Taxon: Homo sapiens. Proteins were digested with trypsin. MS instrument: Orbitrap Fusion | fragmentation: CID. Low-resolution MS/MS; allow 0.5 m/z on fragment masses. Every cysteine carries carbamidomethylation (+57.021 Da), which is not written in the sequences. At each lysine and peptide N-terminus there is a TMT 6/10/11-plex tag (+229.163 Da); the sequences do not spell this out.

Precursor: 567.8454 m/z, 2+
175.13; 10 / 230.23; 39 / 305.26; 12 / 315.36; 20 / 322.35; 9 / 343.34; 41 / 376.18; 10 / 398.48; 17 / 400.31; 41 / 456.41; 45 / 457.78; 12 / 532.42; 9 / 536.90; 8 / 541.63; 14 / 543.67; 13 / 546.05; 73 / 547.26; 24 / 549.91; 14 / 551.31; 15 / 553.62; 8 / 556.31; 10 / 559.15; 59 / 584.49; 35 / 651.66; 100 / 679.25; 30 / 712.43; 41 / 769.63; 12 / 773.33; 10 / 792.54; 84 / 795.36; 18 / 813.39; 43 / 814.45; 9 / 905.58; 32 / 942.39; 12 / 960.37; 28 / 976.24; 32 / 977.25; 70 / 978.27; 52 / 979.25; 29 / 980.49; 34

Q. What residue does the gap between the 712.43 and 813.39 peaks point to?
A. The gap is 100.96, which matches threonine (T), residue mass 101.05.

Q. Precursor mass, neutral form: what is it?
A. With 1.00728 as the proton mass, (m/z − 1.00728) × 2 = 1133.676 Da.

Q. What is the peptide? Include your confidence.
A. LIQQTFR, probability 0.99

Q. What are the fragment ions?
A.
- 175.13: y1
- 305.26: y2-NH3
- 315.36: a1
- 322.35: y2
- 343.34: b1
- 456.41: b2
- 551.31: y4
- 556.31: a3
- 559.15: p-H2O++
- 584.49: b3
- 679.25: y5
- 712.43: b4
- 792.54: y6
- 795.36: b5-H2O
- 813.39: b5
- 814.45: b5 13C
- 960.37: b6

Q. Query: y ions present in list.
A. y1, y2, y4, y5 and y6.

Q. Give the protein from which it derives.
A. Focal adhesion kinase 1 (PTK2, Q05397), residues 223 to 229.

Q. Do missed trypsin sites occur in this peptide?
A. The peptide contains none.

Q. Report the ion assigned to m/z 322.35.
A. The peak at m/z 322.35 is assigned to y2, which represents the last 2 residues (FR), charge 1+.